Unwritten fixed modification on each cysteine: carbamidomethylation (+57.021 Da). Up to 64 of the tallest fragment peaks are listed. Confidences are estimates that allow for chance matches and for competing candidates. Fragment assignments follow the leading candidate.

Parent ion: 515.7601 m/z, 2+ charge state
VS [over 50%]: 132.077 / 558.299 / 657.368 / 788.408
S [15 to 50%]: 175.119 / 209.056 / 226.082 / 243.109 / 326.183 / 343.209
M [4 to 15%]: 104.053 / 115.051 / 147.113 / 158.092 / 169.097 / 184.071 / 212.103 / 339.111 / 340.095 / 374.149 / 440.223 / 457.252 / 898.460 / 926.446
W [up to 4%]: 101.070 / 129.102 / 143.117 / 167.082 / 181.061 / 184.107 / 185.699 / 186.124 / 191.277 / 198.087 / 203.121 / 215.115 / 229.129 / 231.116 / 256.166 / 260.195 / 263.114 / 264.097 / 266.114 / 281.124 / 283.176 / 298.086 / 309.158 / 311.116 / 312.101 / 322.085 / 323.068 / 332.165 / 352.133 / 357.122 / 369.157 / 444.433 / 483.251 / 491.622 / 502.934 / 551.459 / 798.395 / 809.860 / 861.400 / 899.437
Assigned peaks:
175.119 y_1 +R
343.209 y_3 +PA
457.252 y_4 +N
229.129 y_4²⁺
558.299 y_5 +T
657.368 y_6 +V
788.408 y_7 +M
243.109 b_2 +NQ
374.149 b_3 +M
158.092 y_1-NH3
326.183 y_3-NH3
440.223 y_4-NH3
898.460 y_8-H2O
899.437 y_8-NH3
226.082 b_2-NH3
357.122 b_3-NH3
215.115 a_2
169.097 int(PA)
184.107 int(NP-CO)
203.121 int(MV-CO)
212.103 int(NP)
231.116 int(MV)
332.165 int(MVT)
101.070 imm Q
104.053 imm M
Top hit: NQMVTNPAR, near certain
Chemical formula: C41H71N15O14S; Monoisotopic mass: 1029.5026 Da; Error: +3.0 ppm; Intensity explained: 72%; Bonds covered: 6 of 8; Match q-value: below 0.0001; Neutral mass: 1029.506 Da; Residues whose order the peaks leave open: N1-Q2, P7-A8

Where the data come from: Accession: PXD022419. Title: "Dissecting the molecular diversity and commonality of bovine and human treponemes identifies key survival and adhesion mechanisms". Sample conditions: material: cell pellet. Proteins were cut into peptides with trypsin. Instrument for these spectra: Q Exactive.